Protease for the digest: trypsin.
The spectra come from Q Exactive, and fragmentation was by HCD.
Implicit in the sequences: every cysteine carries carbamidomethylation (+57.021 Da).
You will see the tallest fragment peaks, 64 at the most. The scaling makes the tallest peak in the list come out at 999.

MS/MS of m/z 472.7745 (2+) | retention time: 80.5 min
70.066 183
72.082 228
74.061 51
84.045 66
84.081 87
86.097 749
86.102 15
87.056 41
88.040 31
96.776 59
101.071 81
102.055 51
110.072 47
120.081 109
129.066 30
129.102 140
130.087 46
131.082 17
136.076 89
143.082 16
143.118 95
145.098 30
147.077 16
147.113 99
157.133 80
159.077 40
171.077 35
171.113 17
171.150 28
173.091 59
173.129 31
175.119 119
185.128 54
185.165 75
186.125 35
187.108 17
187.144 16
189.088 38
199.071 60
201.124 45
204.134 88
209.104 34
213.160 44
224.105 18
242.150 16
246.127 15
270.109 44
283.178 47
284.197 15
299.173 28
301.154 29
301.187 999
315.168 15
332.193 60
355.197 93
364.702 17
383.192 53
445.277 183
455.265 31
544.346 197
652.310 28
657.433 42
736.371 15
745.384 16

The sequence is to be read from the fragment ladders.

Precursor record: m/z 472.7745 | charge 2+ | neutral mass 943.534 Da.

y series from the C-terminal end, starting value H2O + H+ (19.018):
y1 147.113: +128.095 = K
y2 204.134: +57.021 = G
y3 332.193: +128.059 = Q
y4 445.277: +113.084 = L/I
y5 544.346: +99.069 = V
y6 657.433: +113.087 = L/I
From the last y ion to the intact peptide (MH+): 287.11 = perhaps T + W (order unknown)

Sequence with mass gaps: <287.11>LVLQGK. Mass does not tell L from I, so L stands for either.

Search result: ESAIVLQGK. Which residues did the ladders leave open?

287.11: ESA, 287.112 by calculation
Peptide mass: 943.534 Da (calculated).

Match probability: 0.99
Peak labels: y1 (147.113), y2 (204.134), y3 (332.193), y4 (445.277), y5 (544.346), y6 (657.433), y1-18 (129.102), y1-17 (130.087), y2-18 (186.125), y2-17 (187.108), y3-17 (315.168), b2-18 (199.071), b3-18 (270.109), b4-18 (383.192), a1 (102.055), a2 (189.088), internal AIV (284.197), internal LQG (299.173), V immonium (72.082), E-18 immonium (84.045), K-17 immonium (84.081), L/I immonium (86.097), Q immonium (101.071)